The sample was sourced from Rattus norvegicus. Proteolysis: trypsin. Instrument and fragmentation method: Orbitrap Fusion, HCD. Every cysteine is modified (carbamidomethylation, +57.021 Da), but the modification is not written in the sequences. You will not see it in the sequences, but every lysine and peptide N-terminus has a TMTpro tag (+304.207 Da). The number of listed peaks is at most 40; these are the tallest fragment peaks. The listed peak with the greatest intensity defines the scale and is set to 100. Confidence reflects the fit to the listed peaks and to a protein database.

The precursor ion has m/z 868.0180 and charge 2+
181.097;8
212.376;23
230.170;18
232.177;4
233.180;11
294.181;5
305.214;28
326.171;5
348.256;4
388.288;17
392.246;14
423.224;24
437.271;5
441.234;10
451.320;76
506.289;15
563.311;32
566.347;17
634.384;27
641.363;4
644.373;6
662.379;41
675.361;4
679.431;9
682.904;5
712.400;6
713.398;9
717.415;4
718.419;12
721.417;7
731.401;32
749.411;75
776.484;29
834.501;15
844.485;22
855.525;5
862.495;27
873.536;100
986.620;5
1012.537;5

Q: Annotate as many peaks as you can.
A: 451.320 y1, 566.347 y2, 679.431 y3, 776.484 y4, 873.536 y5, 437.271 y5++, 986.620 y6, 392.246 b1, 506.289 b2, 563.311 b3, 662.379 b4, 749.411 b5, 862.495 b6, 855.525 y5-H2O, 644.373 b4-H2O, 731.401 b5-H2O, 844.485 b6-H2O, 634.384 a4, 721.417 a5, 834.501 a6, 326.171 int(PLD), 423.224 int(PPLD), 305.214 whole tag

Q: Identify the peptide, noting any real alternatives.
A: SNGVSLPPLDK [high]

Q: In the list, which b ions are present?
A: b1, b2, b3, b4, b5 and b6.

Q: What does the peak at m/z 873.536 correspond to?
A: Identity of m/z 873.536: y5 - the last 5 residues (PPLDK), charge 1+.